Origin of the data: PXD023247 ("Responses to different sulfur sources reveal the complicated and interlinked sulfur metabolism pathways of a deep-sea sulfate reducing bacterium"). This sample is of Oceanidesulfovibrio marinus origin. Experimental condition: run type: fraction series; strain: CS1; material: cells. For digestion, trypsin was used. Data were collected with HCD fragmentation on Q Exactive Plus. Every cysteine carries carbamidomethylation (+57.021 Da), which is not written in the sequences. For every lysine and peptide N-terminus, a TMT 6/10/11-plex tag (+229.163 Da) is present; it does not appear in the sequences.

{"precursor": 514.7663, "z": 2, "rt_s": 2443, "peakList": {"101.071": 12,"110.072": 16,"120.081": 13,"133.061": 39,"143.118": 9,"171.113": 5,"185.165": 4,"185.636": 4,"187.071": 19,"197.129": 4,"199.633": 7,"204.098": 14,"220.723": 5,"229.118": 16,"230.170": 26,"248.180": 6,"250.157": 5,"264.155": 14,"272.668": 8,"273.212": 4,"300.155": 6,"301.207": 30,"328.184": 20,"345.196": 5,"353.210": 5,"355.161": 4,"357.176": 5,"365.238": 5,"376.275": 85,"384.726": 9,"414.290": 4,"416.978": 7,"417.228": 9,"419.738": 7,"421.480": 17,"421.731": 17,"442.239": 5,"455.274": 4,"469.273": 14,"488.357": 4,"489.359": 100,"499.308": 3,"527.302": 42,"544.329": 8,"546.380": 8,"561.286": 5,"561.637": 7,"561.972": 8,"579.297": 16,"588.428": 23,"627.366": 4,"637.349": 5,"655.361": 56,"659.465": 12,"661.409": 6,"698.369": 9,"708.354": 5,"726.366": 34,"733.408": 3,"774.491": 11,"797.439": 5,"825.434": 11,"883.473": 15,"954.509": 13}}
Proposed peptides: {"DFSFVAN": 0.95}
PTMs: only the fixed ones | Chemical formula: C45[13C]4H70N9[15N]O14 | Share of listed intensity explained: 22% | Backbone bonds with an ion: 5 of 6 | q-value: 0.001 | Precursor neutral mass: 1027.518 Da | Residues whose order the peaks leave open: F2-S3
Matched peaks:
m/z 120.081: F immonium
m/z 133.061: y1+
m/z 187.071: y2-NH3+
m/z 204.098: y2+
m/z 230.170: cleaved tag
m/z 345.196: b1+
m/z 561.286: b3-H2O+
m/z 579.297: b3+
m/z 698.369: a4+
m/z 708.354: b4-H2O+
m/z 726.366: b4+
m/z 797.439: a5+
m/z 825.434: b5+